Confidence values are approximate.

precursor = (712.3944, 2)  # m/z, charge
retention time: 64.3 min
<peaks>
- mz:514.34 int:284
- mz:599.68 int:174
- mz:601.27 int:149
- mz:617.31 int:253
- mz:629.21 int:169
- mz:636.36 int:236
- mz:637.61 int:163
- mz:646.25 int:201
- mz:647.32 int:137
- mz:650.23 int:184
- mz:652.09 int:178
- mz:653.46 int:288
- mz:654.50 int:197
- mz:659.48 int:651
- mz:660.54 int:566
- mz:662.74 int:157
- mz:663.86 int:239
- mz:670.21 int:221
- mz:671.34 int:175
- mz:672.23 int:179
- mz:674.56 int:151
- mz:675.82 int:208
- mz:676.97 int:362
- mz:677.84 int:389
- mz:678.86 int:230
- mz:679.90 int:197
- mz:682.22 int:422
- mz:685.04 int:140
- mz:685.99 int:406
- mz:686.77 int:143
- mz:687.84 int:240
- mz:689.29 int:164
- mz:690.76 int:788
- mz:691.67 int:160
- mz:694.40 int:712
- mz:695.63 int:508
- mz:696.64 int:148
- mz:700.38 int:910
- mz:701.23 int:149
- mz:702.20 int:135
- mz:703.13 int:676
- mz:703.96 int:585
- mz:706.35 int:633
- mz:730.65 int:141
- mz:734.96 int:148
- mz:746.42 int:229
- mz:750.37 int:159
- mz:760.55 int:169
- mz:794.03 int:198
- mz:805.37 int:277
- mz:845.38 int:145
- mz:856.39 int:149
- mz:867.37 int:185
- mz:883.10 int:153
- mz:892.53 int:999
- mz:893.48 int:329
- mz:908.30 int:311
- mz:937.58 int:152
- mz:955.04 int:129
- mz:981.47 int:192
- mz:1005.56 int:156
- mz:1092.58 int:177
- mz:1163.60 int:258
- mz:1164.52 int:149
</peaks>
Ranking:
1. FLASISVPGYIEK, probability 99%
Mods: none | Calculated monoisotopic mass: 1422.7759 Da | Precursor error: -1.1 ppm | Bond coverage: 6 of 12 | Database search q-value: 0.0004
Marked peaks: 514.34 b(5)-H2O, 601.27 b(6)-H2O, 700.38 b(7)-H2O, 701.23 b(7)-H2O+i, 703.13 precursor-H2O^2, 706.35 y(6), 805.37 y(7), 892.53 y(8), 893.48 y(8)+i, 1005.56 y(9), 1092.58 y(10), 1163.60 y(11), 1164.52 y(11)+i

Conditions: The protease used was trypsin. How were the ions fragmented? By CID. MS2 resolution: low (0.5 m/z tolerance).